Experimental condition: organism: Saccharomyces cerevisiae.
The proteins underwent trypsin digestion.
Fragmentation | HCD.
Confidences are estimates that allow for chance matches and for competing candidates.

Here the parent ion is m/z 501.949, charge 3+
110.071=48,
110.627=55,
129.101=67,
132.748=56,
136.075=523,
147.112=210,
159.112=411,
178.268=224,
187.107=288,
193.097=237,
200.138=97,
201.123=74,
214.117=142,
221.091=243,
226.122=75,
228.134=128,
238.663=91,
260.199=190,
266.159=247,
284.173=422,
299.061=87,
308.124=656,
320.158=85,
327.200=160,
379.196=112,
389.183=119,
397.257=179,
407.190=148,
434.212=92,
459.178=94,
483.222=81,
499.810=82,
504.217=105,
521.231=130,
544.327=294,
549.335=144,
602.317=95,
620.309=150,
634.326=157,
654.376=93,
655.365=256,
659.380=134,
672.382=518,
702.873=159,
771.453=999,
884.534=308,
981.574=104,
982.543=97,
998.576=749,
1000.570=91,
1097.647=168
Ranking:
* VSGYVNIVQFLHK	near certain, 99%
Molecular formula: C71H110N18O18
Monoisotopic mass: 1502.8245 Da
Share of listed intensity explained: 81%
Bond coverage: 11 of 12
Measured neutral mass: 1502.825 Da
Peak annotations: 771.453 (y6); 998.576 (y8); 308.124 (int(SGY)); 136.075 (immonium Y); 672.382 (y5); 284.173 (y2); 159.112 (a2); 884.534 (y7); 544.327 (y4); 187.107 (b2); 655.365 (y5-NH3); 266.159 (y2-H2O); 221.091 (int(GY)); 193.097 (int(GY-CO)); 147.112 (y1); 397.257 (y3); 1097.647 (y9); 327.200 (int(VNI)); 702.873 (y12++); 620.309 (b6); 407.190 (b4); 549.335 (y9++); 214.117 (int(VN)); 659.380 (y11++); 228.134 (int(NI)); 389.183 (b4-H2O); 379.196 (a4); 200.138 (int(NI-CO)); 320.158 (int(GYV)); 226.122 (b3-H2O); 129.101 (y1-H2O); 110.071 (immonium H)